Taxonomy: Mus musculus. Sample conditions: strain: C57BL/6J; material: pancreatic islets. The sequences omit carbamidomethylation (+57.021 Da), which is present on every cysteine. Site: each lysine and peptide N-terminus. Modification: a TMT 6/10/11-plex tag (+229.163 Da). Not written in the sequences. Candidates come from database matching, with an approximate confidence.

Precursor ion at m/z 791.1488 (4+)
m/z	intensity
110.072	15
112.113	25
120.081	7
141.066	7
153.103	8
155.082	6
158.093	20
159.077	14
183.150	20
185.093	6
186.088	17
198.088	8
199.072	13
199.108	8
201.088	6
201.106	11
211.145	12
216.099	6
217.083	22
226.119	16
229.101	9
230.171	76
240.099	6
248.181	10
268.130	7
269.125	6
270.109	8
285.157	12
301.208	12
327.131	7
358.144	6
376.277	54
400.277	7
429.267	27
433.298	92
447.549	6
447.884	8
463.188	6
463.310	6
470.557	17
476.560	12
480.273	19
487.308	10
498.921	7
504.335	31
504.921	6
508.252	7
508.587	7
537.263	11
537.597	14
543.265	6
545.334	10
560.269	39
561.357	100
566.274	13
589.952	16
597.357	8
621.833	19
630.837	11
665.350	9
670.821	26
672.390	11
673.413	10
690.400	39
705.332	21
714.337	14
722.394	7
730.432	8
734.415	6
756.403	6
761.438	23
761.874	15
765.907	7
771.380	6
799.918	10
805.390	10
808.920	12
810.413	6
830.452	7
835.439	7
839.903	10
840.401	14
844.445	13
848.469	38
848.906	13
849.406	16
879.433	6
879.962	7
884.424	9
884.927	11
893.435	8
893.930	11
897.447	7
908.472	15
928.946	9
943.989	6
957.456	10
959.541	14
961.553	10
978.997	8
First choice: AQPAHRS[+79.9663]PADSLSSAAGASELSAEGAGK
Est. probability: 99%
Modifications: phosphorylation on S7 | Formula: C123[13C]8H216N37[15N]2O49P | Calculated mass: 3160.5556 Da | Intensity explained: 67% | Protein match: Interferon regulatory factor 2-binding protein 2 (Irf2bp2, E9Q1P8) | Location: 244-271 | Organism: Mus musculus | Neutral mass: 3160.566 Da | Order not fixed by the main ion series: P3-A4, R6-D10, L12-S13, S14-A15, A18-E20
Marked peaks: 561.357 (y4); 433.298 (y2); 230.171 (cleaved tag); 376.277 (y1); 690.400 (y5); 848.469 (y7); 504.335 (y3); 429.267 (b2); 670.821 (b10++); 761.438 (y6); 217.083 (SE internal); 705.332 (b11-H2O++); 621.833 (b10-H3PO4++); 480.273 (b7-H3PO4++); 186.088 (GAG internal); 849.406 (b14-NH3++); 226.119 (QP internal); 908.472 (b17-H3PO4++); 110.072 (imm H); 761.874 (b12-H2O++); 159.077 (SA internal); 959.541 (b7-H3PO4); 714.337 (b11++); 848.906 (b14-H2O++); 844.445 (b15-H3PO4++); 199.072 (SE-H2O internal); 301.208 (b1); 808.920 (b14-H3PO4++); 476.560 (b11+++); 893.930 (b15++ M+1); 672.390 (y5-H2O); 884.927 (b15-H2O++ M+1); 961.553 (y8); 957.456 (b17++); 487.308 (y3-NH3); 805.390 (b13-H2O++); 928.946 (b16++); 665.350 (b11-H3PO4++); 884.424 (b15-H2O++); 198.088 (GAS-H2O internal); 893.435 (b15++); 597.357 (b4); 447.884 (b10+++ M+1); 141.066 (SA-H2O internal); 830.452 (y7-H2O); 879.962 (b16-H3PO4++); 216.099 (GAS internal); 447.549 (b10+++); 943.989 (b18-H3PO4++); 201.088 (AE internal); 543.265 (b13+++); 734.415 (b5)